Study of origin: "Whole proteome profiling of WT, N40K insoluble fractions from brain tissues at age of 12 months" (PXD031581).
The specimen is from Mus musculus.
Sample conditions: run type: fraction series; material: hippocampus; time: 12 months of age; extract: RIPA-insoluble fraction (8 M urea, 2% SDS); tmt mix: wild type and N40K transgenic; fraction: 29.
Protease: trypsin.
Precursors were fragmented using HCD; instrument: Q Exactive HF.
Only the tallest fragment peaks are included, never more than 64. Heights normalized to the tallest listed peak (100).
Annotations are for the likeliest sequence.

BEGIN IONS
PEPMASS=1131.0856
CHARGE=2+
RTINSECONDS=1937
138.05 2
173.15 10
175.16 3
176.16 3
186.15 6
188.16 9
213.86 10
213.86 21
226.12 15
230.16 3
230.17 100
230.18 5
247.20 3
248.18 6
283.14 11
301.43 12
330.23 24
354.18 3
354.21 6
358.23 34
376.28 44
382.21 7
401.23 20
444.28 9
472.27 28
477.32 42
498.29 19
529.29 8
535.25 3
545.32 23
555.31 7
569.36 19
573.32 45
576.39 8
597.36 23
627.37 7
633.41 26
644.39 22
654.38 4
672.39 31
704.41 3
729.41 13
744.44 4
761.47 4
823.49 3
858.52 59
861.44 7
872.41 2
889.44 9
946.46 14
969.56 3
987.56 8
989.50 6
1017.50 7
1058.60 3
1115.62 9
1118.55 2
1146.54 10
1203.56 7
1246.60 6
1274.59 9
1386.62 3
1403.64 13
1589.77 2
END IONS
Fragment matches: {"376.28": "y1 +K[+229.1629]", "477.32": "y2 +T", "576.39": "y3 +V", "633.41": "y4 +G", "761.47": "y5 +Q", "858.52": "y6 +P", "987.56": "y7 +E", "1058.60": "y8 +A", "1115.62": "y9 +G", "1589.77": "y14", "358.23": "b1 +[+229.1629]-Q", "472.27": "b2 +N", "573.32": "b3 +T", "672.39": "b4 +V", "729.41": "b5 +G", "889.44": "b6 +C[+57.0215]", "946.46": "b7 +G", "1017.50": "b8 +A", "1146.54": "b9 +E", "1203.56": "b10 +G", "1274.59": "b11 +A", "1403.64": "b12 +E", "744.44": "y5-NH3", "969.56": "y7-H2O", "555.31": "b3-H2O", "654.38": "b4-H2O", "872.41": "b6-NH3", "1386.62": "b12-NH3", "330.23": "a1", "444.28": "a2", "545.32": "a3", "644.39": "a4", "861.44": "a6", "989.50": "a8", "1118.55": "a9", "1246.60": "a11", "226.12": "internal-PQ", "283.14": "internal-PQG", "382.21": "internal-PQGV", "230.17": "intact tag"}
Peptide: [+229.1629]-QNTVGC[+57.0215]GAEGAEPQGVTK[+229.1629] 0.99
Precursor error: +1.9 ppm; Intensity explained: 77%; Backbone bonds with an ion: 17 of 17; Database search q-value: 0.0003; Source protein: Fructosamine-3-kinase (Fn3k, Q9ER35); Taxon: Mus musculus